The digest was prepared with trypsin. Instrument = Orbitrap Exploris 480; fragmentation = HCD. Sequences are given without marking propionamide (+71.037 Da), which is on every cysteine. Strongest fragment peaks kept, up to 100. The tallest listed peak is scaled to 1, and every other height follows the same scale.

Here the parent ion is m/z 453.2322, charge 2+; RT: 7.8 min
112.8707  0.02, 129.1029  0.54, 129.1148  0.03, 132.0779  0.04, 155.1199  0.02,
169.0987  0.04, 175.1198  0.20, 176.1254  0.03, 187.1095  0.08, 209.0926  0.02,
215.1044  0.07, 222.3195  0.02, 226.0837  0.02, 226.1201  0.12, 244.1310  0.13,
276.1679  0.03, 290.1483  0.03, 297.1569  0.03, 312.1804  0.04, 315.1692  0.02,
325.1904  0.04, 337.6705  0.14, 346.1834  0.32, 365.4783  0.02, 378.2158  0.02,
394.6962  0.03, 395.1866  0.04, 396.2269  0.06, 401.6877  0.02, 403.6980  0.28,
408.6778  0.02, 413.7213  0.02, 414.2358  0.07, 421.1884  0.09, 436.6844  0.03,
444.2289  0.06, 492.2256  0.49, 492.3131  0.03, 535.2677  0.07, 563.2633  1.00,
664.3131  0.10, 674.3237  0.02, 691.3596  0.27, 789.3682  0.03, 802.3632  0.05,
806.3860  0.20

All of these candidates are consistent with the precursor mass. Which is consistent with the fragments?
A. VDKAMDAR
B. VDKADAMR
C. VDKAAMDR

C
Matched b and y fragment ions: 9 for A, 9 for B and 11 for C.

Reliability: 0.99
Assignments:
563.2633 → y5
492.2256 → y4
346.1834 → y6(2+)
403.6980 → y7(2+)
691.3596 → y6
806.3860 → y7
175.1198 → y1
337.6705 → y6-17(2+)
244.1310 → internal DK
421.1884 → y3
187.1095 → a2
414.2358 → b4
215.1044 → b2
396.2269 → b4-18
444.2289 → precursor-18(2+)
325.1904 → b3-18
395.1866 → y7-17(2+)
129.1148 → imm. R
290.1483 → y2
176.1254 → y1 M+1
394.6962 → y7-18(2+)
315.1692 → internal DKA